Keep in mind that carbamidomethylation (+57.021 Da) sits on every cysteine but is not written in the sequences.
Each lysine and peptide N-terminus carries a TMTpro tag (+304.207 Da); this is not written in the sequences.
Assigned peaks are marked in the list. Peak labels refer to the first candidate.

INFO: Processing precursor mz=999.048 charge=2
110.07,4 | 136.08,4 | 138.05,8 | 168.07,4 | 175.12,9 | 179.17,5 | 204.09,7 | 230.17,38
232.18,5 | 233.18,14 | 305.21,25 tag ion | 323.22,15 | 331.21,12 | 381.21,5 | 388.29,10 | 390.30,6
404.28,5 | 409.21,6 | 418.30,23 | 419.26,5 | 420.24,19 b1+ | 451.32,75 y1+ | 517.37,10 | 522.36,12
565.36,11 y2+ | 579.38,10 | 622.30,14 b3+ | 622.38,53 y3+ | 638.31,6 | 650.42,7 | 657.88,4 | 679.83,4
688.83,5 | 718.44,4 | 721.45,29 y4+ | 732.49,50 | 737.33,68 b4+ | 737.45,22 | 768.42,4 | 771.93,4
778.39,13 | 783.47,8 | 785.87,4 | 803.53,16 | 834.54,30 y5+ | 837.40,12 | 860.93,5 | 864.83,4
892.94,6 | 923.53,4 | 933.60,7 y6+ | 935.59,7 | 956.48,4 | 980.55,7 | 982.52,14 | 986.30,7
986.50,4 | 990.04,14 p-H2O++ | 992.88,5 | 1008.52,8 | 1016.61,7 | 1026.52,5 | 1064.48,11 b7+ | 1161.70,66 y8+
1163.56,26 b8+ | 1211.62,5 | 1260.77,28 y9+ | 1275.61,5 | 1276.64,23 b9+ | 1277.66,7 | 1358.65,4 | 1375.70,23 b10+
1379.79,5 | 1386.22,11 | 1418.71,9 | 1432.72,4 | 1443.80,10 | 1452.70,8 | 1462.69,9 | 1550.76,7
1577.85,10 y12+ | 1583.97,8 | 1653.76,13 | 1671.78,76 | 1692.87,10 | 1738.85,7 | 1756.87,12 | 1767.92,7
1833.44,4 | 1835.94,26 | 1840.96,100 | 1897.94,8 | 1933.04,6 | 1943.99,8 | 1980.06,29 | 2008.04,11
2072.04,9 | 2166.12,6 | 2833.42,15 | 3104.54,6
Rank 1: DSDDVPMVLVGNK (confidence 0.99)
PTMs: only the fixed ones
Molecular formula: C74[13C]14H147N17[15N]4O28S
Backbone bonds with an ion: 10 of 12
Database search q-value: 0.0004
Stretches of unproven order: S2-D3, P6-M7

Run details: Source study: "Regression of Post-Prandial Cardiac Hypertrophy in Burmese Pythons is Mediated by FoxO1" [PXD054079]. Organism: Python bivittatus. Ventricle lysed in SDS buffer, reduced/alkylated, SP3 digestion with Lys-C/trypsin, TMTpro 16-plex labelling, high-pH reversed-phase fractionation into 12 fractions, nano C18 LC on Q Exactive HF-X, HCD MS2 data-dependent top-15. The sample: material: heart ventricle tissue; mixed: pooled feeding timepoints (TMT multiplex). The peptides result from digestion with trypsin. The instrument was Q Exactive HF-X. Note that fragments of known charge are reported as if singly charged.